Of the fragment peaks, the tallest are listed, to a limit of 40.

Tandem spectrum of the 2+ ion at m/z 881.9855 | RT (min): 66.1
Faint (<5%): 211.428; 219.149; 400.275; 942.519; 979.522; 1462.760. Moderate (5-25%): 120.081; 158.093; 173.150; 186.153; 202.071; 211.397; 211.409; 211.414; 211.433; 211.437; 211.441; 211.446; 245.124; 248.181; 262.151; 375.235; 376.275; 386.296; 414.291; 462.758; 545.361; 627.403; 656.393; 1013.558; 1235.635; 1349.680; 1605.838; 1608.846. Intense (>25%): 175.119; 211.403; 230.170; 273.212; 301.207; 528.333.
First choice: (tmt)-AINQQTGAFVEISR
ID confidence: 99%
Modified residues: a TMT 6/10/11-plex tag on the N-terminus | Molecular formula: C74[13C]4H128N21[15N]O24 | Mass error: -0.7 ppm | Share of listed intensity explained: 66% | Source protein: Far upstream element-binding protein 2 (Khsrp, Q3U0V1) | Protein positions: 450-463 | Residues the ladder does not order: T6-G7, F9-E11
Explained peaks:
y1: 175.119
y2: 262.151
y3: 375.235
y9: 979.522
y11: 1235.635
y12: 1349.680
y13: 1462.760
b1: 301.207
b2: 414.291
b3: 528.333
b4: 656.393
b7: 942.519
b8: 1013.558
y1-NH3: 158.093
y2-NH3: 245.124
a1: 273.212
a2: 386.296
immonium F: 120.081
intact tag: 230.170

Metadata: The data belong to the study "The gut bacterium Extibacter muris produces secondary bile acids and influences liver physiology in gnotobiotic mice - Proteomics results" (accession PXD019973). Sample species: Mus musculus. Digestion of the proteins employed trypsin. Acquired on Q Exactive HF.